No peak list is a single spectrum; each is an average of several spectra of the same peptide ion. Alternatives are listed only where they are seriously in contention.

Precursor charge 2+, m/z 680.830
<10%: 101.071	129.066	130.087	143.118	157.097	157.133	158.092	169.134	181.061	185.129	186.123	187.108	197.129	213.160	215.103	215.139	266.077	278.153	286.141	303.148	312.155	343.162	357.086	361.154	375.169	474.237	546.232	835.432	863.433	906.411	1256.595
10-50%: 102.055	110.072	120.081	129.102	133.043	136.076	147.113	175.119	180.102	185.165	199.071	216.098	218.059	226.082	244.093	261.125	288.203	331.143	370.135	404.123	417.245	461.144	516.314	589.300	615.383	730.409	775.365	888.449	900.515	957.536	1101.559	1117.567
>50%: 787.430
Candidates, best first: {"NEC(cam)GIGDVVEIR": "99%"}
Modifications: carbamidomethylation on C3; Theoretical neutral mass: 1359.6453 Da; Protein: Small ribosomal subunit protein uS17 (rpsQ, P0AG63)
Marked peaks:
| m/z | ion |
|---|---|
| 787.430 | y7 |
| 957.536 | y9 |
| 244.093 | b2 |
| 1117.567 | y10 |
| 216.098 | a2 |
| 175.119 | y1 |
| 615.383 | y5 |
| 133.043 | immonium C(cam) |
| 288.203 | y2 |
| 226.082 | b2-H2O |
| 102.055 | immonium E |
| 404.123 | b3 |
| 900.515 | y8 |
| 218.059 | internal-C(cam)G |
| 516.314 | y4 |
| 461.144 | b4 |
| 730.409 | y6 |
| 417.245 | y3 |
| 331.143 | internal-C(cam)GI |
| 187.108 | internal-DV-CO |
| 343.162 | internal-GIGD |
| 286.141 | internal-IGD |
| 215.103 | internal-DV |
| 158.092 | y1-NH3 |

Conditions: Organism(s): Escherichia coli. Peptides were fragmented with HCD.